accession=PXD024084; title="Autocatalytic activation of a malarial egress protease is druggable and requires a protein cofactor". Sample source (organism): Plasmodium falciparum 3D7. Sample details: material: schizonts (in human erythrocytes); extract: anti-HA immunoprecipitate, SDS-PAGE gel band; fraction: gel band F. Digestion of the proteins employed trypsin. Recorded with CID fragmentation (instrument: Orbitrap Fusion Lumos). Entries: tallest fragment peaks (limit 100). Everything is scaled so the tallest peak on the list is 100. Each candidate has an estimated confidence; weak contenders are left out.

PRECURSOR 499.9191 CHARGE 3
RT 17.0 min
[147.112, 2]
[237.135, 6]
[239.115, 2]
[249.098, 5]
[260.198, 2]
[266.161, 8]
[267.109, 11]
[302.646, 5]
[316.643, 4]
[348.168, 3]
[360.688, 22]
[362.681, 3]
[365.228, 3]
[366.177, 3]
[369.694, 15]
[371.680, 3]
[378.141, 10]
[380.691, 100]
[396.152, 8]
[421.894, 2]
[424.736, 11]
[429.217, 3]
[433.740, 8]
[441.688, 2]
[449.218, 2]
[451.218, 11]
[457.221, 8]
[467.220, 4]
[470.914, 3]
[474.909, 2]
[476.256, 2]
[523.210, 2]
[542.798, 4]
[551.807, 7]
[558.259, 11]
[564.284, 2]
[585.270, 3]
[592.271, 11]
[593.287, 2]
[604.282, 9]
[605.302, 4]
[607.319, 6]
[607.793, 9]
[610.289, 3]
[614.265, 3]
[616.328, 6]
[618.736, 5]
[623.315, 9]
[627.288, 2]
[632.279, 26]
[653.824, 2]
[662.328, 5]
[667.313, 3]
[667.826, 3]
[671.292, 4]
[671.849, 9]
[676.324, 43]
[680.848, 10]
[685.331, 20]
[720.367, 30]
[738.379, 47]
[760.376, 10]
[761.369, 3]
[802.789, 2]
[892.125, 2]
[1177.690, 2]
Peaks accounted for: 380.691 is b_6(2+), 738.379 is y_6, 676.324 is b_11(2+), 720.367 is y_6-18, 632.279 is b_5, 360.688 is y_6-18(2+), 369.694 is y_6(2+), 424.736 is y_7-18(2+), 558.259 is b_9(2+), 592.271 is int PEEVH, 267.109 is b_2, 378.141 is b_3-18, 680.848 is y_11(2+), 760.376 is b_6, 604.282 is a_5, 671.849 is y_11-18(2+), 607.793 is b_10(2+), 623.315 is y_5-18, 266.161 is y_2-18, 433.740 is y_7(2+), 396.152 is b_3, 551.807 is y_9(2+), 607.319 is y_10-18(2+), 237.135 is int VH, 616.328 is y_10(2+), 249.098 is b_2-18, 316.643 is b_5(2+), 542.798 is y_9-18(2+), 366.177 is int EVH, 429.217 is b_7(2+), 348.168 is int EVH-18, 365.228 is y_3-18, 667.313 is b_11-18(2+), 371.680 is b_6-18(2+), 614.265 is b_5-18, 147.112 is y_1, 239.115 is a_2
Candidate: HEEVHKPEEVHK
Reliability: firm
Other contenders: -
Mods: none
Formula: C65H100N20O21
Calculated monoisotopic mass: 1496.7372 Da
Precursor mass error: -1.1 ppm
Share of listed intensity explained: 81%
Bonds covered: 9 of 11
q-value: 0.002
Observed mass: 1496.735 Da
Order not fixed by the main ion series: V4-H5